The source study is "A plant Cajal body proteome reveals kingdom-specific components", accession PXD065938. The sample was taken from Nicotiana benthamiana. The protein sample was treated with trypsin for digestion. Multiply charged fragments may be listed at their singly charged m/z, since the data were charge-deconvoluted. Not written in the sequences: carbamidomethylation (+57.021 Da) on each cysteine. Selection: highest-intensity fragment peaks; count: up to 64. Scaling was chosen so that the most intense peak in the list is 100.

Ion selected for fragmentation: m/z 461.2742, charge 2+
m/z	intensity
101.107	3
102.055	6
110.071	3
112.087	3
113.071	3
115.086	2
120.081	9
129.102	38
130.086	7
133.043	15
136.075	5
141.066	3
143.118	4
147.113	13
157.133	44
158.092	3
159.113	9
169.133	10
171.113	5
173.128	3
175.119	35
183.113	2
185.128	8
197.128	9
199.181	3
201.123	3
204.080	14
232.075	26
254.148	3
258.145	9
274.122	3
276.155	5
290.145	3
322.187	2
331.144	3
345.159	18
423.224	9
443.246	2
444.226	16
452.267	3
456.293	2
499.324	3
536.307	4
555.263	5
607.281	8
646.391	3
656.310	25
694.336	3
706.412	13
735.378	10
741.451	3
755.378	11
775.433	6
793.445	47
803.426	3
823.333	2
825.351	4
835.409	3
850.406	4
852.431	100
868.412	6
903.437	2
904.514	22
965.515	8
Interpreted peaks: 793.45 -> y7, 129.10 -> y1-18, 147.11 -> y1, 706.41 -> y6, 258.15 -> y2-18, 120.08 -> Imm-F, 423.22 -> y3, 130.09 -> y1-17, 775.43 -> b7, 102.06 -> Imm-E, 276.16 -> y2, 536.31 -> y4, 646.39 -> b6, 452.27 -> precursor-18^2, 101.11 -> a1, 499.32 -> b5
Peptide candidates:
1. KSGLLFEK: 65%
2. KSGLIFEK: 35%
Precursor neutral mass: 920.534 Da